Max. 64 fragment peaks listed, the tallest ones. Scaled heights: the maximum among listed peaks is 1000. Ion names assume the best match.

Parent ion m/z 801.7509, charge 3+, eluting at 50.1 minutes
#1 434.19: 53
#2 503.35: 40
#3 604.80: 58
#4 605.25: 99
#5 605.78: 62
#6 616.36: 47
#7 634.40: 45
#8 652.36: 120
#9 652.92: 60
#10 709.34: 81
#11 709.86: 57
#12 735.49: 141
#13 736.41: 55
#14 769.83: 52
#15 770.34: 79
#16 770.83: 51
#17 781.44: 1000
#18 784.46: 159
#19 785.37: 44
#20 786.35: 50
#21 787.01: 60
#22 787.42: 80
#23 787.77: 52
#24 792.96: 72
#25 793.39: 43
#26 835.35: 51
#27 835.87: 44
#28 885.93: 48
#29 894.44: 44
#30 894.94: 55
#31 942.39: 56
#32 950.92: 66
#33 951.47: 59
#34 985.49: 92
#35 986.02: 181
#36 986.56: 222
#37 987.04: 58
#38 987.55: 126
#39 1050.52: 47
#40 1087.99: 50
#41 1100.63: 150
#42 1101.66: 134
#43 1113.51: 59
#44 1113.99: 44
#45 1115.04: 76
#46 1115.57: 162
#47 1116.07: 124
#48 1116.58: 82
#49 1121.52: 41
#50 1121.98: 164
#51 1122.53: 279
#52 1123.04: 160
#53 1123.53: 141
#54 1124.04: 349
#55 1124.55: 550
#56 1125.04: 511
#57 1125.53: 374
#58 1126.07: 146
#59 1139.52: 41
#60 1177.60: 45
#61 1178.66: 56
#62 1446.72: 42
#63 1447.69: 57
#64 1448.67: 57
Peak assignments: 434.19 [b1], 634.40 [b3], 652.36 [b9++], 709.34 [b10++], 735.49 [b4], 736.41 [b4 iso1], 784.46 [y7-H2O], 785.37 [y7-H2O iso1], 786.35 [y14++], 894.44 [b14++], 985.49 [y18++], 986.56 [y9 or b16++], 1050.52 [b17++], 1100.63 [y10], 1115.57 [b18++]
Leading candidate: [TMTpro]-ESLTPGREENPSSVLAQER (confident)
Monoisotopic mass: 2402.2362 Da | Precursor error: -2.2 ppm | Explained intensity: 19% | Backbone bonds with an ion: 9 of 18 | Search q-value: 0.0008 | Observed mass: 2402.231 Da | Residues the ladder does not order: S2-L3, G6-E9, P11-V14, L15-Q17

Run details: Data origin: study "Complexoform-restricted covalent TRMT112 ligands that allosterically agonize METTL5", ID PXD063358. Source species: Homo sapiens. Conditions of this sample: strain: Ramos; material: cells; extract: streptavidin enrichment of probe-labelled proteins (protein-directed ABPP); method: TMT multiplex, MS3, Orbitrap; multiplexed conditions: DMSO or competitors FWG-1A, FWG-1B, FWG-2A, FWG-2B (50 µM, 3 h) followed by alkyne probes FWG-3A, FWG-3B, FWG-4A, FWG-4B (10 µM, 1 h); fraction: 04. The protein sample was treated with trypsin for digestion. Frag. method: CID. The fragment scans are low resolution (about ±0.5 m/z).